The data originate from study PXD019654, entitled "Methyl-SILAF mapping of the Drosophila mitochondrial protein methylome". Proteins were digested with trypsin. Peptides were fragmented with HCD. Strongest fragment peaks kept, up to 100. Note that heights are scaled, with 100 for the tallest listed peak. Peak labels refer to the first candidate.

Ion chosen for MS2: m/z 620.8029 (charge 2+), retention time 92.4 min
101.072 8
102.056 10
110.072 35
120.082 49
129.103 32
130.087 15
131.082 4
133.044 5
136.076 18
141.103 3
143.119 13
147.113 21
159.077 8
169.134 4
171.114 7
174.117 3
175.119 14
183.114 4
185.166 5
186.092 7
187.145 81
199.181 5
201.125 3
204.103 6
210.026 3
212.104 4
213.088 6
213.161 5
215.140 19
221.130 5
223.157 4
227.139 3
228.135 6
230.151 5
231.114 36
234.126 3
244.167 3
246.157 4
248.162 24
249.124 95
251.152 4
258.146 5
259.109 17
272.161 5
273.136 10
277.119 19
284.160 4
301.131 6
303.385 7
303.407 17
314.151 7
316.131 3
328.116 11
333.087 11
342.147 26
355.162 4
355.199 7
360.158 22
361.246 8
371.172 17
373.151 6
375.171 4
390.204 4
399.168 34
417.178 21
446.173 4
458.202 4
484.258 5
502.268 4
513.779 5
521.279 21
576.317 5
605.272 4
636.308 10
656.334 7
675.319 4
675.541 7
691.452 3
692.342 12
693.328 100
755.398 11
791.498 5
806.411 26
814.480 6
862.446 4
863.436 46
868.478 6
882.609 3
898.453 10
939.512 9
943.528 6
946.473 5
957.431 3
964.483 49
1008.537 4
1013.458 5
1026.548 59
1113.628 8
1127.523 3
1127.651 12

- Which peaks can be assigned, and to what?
  a1 102.056, imm. F 120.082, y1-H2O 129.103, y1-NH3 130.087, int TG-CO 131.082, imm. C(cam) 133.044, int GL-CO 143.119, y1 147.113, int TG 159.077, int GL 171.114, int LT-CO 187.145, int LT 215.140, int GLG 228.135, y2-H2O 230.151, y2 248.162, a2 249.124, b2-H2O 259.109, int TGL 272.161, b2 277.119, int GN[+0.9840]C[+57.0215] 333.087, b3-H2O 360.158, y3 361.246, int C[+57.0215]LT 375.171, b4-H2O 417.178, int LGN[+0.9840]C[+57.0215] 446.173, y4 521.279, y5 636.308, y6-H2O 675.319, y6 693.328, y7 806.411, y8 863.436, y9-H2O 946.473, y9 964.483

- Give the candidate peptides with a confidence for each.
  EFTGLGN[+0.9840]C[+57.0215]LTK 0.99

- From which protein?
  ADP,ATP carrier protein (sesB, Q26365), residues 167 to 177.

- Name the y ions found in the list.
  y1, y2, y3, y4, y5, y6, y7, y8 and y9.